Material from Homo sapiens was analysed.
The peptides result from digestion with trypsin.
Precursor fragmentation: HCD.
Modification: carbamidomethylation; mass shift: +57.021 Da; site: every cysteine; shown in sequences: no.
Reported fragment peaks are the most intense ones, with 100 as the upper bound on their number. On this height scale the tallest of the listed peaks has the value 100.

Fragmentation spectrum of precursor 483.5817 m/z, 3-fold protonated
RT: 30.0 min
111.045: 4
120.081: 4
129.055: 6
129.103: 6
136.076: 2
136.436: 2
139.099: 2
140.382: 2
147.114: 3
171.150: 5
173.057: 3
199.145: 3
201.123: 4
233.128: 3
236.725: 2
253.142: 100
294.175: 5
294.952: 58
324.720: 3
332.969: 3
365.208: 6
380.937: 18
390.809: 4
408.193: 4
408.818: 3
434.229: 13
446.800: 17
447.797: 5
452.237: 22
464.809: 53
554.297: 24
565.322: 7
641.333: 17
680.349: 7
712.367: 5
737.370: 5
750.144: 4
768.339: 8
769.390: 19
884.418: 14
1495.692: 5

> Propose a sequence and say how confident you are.
#1 RHASLDGASPYFK, very high, 99%

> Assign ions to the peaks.
immonium F = 120.081, y1-H2O = 129.103, immonium Y = 136.076, y1 = 147.114, b3 = 365.208, PYF internal = 408.193, b4-H2O = 434.229, b4 = 452.237, y4 = 554.297, b5 = 565.322, y5 = 641.333, b6 = 680.349, y6 = 712.367, b7 = 737.370, y7 = 769.390, y8 = 884.418